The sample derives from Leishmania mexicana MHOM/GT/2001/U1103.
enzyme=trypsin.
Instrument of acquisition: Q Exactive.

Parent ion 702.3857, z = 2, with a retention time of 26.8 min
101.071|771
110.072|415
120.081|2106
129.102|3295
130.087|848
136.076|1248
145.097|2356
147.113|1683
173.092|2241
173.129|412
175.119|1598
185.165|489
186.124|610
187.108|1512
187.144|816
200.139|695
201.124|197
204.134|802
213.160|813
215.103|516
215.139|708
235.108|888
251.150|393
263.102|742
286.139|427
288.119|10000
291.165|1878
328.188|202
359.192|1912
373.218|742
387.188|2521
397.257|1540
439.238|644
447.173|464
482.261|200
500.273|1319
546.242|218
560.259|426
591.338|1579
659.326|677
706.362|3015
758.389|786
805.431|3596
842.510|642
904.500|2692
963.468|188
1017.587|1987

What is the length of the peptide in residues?
13 residues in total.

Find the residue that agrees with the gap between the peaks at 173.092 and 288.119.
Measured gap 115.027 versus residue mass 115.027: a match to aspartate (D).

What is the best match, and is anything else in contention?
* TADVLVVN[Deamidated]GHHIK [confident, 99%]

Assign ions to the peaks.
147.113 [y1+]; 397.257 [y3+]; 591.338 [y5+]; 706.362 [y6+]; 805.431 [y7+]; 904.500 [y8+]; 1017.587 [y9+]; 173.092 [b2+]; 288.119 [b3+]; 387.188 [b4+]; 500.273 [b5+]; 129.102 [y1-H2O+]; 130.087 [y1-NH3+]; 482.261 [b5-H2O+]; 145.097 [a2+]; 359.192 [a4+]; 185.165 [internal VL-CO]; 187.108 [internal DV-CO]; 213.160 [internal VL]; 215.103 [internal DV]; 251.150 [internal HI]; 286.139 [internal ADV]; 328.188 [internal DVL]; 447.173 [internal N[Deamidated]GHH]; 110.072 [immonium H]

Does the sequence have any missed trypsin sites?
None present.

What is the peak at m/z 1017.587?
m/z 1017.587 is assigned as y9+, that is, the last 9 residues (LVVNGHHIK), charge 1+.

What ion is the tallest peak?
Ion b3+ is the peak at m/z 288.119: the first 3 residues (TAD), charge 1+.